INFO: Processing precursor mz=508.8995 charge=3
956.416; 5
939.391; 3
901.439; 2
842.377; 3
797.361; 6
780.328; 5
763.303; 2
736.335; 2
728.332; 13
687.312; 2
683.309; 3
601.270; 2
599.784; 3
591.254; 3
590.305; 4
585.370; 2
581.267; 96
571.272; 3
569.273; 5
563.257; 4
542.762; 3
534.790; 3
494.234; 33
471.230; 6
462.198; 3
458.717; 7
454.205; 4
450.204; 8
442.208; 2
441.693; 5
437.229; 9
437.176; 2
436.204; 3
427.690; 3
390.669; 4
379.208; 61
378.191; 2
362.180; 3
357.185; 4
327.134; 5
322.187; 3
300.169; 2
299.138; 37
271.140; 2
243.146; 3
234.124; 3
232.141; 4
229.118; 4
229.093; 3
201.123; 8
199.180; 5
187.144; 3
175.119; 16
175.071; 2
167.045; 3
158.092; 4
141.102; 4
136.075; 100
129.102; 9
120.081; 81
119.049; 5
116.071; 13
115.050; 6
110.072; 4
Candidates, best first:
1) YYK(+114.04)NNFSDGFR | 0.99
Chemical formula: C69H93N19O21; Calculated mass: 1523.6793 Da; Precursor mass error: -1.7 ppm; Share of listed intensity explained: 77%; Cleavages seen: 9 of 10; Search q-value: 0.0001; From protein: Phosphatidylinositol-3-phosphatase SAC1 (Sacm1l, Q9EP69); Location: 481-491; Organism: Mus musculus; Order taken from the database: none
What each peak is: imm F 120.081; imm Y 136.075; y(1)-NH3 158.092; y(1) 175.119; internal NN 229.093; a(2) 299.138; y(2) 322.187; b(2) 327.134; internal K(+114.04)N 357.185; y(3)-NH3 362.180; y(3) 379.208; b(5)-NH3^2+ 390.669; internal K(+114.04)NN 471.230; y(4) 494.234; y(5)-H2O 563.257; b(3) 569.273; y(5) 581.267; y(9)^2+ 599.784; b(4) 683.309; y(6) 728.332; b(5)-NH3 780.328; b(5) 797.361; y(7) 842.377; y(8)-NH3 939.391; y(8) 956.416

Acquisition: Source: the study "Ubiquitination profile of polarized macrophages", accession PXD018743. Source species: Mus musculus. Urea lysis, DTT reduction, iodoacetamide alkylation, trypsin digestion, C18 desalting, K-ε-GG antibody enrichment (PTMScan); nanoLC on 30 cm C18 column, Q Exactive Plus data-dependent top 10, positive mode. Sample details: material: macrophages; treatment: interleukin-4; extract: K-ε-GG ubiquitin remnant peptide enrichment. The protein sample was treated with trypsin for digestion. Frag. method: HCD.